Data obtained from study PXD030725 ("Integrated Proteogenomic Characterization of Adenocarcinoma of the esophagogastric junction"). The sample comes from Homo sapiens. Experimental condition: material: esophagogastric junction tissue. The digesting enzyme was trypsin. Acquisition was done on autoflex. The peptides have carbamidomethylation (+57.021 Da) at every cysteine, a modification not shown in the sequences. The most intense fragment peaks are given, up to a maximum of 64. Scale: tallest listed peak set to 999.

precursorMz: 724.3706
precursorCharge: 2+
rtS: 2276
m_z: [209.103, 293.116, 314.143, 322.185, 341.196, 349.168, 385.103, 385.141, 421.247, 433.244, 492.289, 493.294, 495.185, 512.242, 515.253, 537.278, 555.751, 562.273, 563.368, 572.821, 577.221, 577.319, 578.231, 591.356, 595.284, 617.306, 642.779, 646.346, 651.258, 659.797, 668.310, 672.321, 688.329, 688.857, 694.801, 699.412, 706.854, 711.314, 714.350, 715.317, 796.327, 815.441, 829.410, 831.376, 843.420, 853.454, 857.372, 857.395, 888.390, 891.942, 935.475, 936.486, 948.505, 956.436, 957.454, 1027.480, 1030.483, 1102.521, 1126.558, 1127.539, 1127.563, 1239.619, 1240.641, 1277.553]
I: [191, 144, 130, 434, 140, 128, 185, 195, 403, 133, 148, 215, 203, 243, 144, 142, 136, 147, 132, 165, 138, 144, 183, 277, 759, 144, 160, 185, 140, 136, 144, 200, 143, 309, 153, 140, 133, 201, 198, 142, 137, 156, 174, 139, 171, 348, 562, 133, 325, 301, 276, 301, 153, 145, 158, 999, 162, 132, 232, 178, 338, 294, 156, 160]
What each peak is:
ion	m/z
b2	209.10
b3	322.19
b4	421.25
b5	492.29
b6	591.36
y4	595.28
y11²⁺	688.86
b8	853.45
y6	857.37
y7	956.44
y8	1027.48
y9	1126.56
b10-H2O	1127.56
y10	1239.62
Top candidate: AHLVAVFN[Deamidated]EYQR
Confidence: high, 99%
Elemental formula: C66H98N18O19
Error: +0.7 ppm
Bond coverage: 7 of 11
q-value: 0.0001
Organism: Homo sapiens
Observed mass: 1446.727 Da